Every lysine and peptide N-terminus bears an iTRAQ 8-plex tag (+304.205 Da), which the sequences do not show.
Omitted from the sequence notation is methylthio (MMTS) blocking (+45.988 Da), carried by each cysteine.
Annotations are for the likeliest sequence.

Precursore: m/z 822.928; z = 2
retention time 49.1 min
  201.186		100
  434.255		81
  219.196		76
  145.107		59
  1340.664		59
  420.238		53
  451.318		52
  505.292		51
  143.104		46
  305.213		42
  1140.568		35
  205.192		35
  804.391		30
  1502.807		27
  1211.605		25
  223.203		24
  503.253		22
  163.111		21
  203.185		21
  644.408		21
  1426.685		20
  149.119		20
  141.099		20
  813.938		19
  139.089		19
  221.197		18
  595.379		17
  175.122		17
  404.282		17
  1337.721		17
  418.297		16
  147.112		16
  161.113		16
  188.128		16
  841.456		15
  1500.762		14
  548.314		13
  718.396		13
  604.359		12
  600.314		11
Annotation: 305.21 is tag ion | 434.26 is b1 | 451.32 is y1 | 505.29 is b2 | 600.31 is y2 | 841.46 is y4 | 1140.57 is y7 | 1211.61 is y8
Likeliest peptide: EAPSDLQCK
Confidence: 99%
PTMs: only the fixed ones | Molecular formula: C55[13C]14H117N17[15N]2O22S2 | Monoisotopic mass: 1643.8472 Da | Backbone bonds with an ion: 5 of 8 | Protein: Putative major sperm protein (MSP) (Lalb_Chr03g0039821, A0A6A4QW97) | Protein positions: 76-84 | Precursor neutral mass: 1643.841 Da

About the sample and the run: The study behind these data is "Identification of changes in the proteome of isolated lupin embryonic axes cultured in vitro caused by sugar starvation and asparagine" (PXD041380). Species listed for the study: Lupinus albus and Lupinus mutabilis. Protease used: trypsin. Data acquired on Q Exactive.